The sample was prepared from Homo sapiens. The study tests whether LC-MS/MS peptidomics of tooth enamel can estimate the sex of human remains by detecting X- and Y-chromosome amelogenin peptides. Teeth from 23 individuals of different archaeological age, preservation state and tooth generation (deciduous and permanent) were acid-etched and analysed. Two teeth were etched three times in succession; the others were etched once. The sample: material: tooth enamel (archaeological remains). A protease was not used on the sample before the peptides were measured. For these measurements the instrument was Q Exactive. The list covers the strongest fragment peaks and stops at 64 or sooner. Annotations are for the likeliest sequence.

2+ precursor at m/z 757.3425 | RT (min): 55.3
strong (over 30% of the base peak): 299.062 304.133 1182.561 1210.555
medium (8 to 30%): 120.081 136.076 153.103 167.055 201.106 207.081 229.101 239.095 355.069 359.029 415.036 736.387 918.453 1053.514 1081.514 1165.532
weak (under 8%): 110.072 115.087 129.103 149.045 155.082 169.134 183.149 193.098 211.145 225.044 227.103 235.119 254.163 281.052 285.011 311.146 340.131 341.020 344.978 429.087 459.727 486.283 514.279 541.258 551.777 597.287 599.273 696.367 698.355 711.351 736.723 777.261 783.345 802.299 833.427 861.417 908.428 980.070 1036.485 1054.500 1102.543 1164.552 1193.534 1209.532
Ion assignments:
m/z 136.08: immonium Y
m/z 207.08: y2
m/z 254.16: b2
m/z 304.13: y3
m/z 459.73: b8(2+)
m/z 486.28: a4
m/z 514.28: b4
m/z 541.26: b9(2+)
m/z 698.36: b6
m/z 833.43: a7
m/z 861.42: b7
m/z 918.45: b8
m/z 1053.51: a9
m/z 1081.51: b9
m/z 1182.56: a10
m/z 1193.53: b10-NH3
m/z 1210.56: b10
Assignment: RPPYPSYGYEPMG (prob. 99%)
Mods: none
Formula: C70H96N16O20S
Calculated mass: 1512.6708 Da
Bond coverage: 8 of 12
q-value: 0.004
Protein: Amelogenin, X isoform (AMELX, Q99217)
Protein's organism: Homo sapiens
Measured neutral mass: 1512.670 Da
Stretches of unproven order: R1-P2, P3-Y4, P5-S6, M12-G13